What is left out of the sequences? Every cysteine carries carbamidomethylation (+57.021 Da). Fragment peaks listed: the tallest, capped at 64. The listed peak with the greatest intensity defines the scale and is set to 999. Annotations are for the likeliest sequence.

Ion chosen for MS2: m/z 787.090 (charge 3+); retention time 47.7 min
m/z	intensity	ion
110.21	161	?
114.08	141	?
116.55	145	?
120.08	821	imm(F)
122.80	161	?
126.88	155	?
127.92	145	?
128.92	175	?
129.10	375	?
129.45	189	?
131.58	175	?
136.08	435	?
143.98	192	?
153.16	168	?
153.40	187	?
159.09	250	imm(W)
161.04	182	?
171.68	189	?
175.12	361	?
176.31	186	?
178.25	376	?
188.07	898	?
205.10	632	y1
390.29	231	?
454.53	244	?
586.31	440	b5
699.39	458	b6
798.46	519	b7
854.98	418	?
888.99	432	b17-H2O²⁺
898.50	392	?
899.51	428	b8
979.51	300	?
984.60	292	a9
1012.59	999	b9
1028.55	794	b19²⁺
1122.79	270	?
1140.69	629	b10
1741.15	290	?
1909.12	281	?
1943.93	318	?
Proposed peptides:
#1 RFPNAIVTIKPINGGESFNVW	strong
Elemental formula: C110H167N29O29; Theoretical neutral mass: 2358.2485 Da; Bond coverage: 8 of 20

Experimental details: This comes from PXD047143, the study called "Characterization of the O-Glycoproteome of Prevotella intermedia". Sampled organism(s): Prevotella intermedia ATCC 25611 = DSM 20706. Recorded for this sample: strain: ATCC 25611. The protease here was trypsin. Data acquired on Orbitrap Fusion Lumos.